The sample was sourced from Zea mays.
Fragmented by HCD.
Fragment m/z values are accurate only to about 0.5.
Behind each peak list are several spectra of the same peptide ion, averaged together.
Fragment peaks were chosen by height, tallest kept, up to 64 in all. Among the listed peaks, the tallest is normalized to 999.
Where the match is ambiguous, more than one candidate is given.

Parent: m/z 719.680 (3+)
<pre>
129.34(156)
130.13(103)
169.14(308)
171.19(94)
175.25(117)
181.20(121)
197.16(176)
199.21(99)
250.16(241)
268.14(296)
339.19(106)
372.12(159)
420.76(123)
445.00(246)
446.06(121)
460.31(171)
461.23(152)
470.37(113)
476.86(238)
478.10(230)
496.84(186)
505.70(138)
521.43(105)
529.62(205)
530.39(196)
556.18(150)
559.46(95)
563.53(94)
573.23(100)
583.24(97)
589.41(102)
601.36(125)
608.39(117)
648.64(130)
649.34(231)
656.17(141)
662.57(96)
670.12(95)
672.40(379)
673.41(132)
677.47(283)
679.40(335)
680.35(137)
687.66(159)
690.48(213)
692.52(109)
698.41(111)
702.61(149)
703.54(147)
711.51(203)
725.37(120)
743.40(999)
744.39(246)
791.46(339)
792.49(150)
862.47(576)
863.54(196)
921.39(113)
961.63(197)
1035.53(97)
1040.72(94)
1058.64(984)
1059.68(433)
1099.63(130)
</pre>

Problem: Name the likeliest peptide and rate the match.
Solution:
- SHM[+15.9949]ASAAAPTSAPVATTENGAAK, 0.99

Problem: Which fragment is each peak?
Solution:
a(2): 197.16
b(3): 372.12
b(9) 2+: 420.76
y(5): 460.31
y(6): 589.41
b(6): 601.36
b(14) 2+: 648.64
b(7): 672.40
y(7): 690.48
b(8)-H2O or b(16)-H2O 2+: 725.37
b(8): 743.40
b(8) isotope: 744.39
y(8): 791.46
y(8) isotope: 792.49
y(9): 862.47
y(9) isotope: 863.54
y(10) or b(21)-H2O 2+: 961.63
y(22) 2+: 1035.53
y(11): 1058.64
y(11) isotope: 1059.68
b(12): 1099.63

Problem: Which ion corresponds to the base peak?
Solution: What appears at m/z 743.40 is b(8), namely the first 8 residues (SHMASAAA), charge 1+.

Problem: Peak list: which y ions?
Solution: y5, y6, y7, y8, y9, y11 and y22.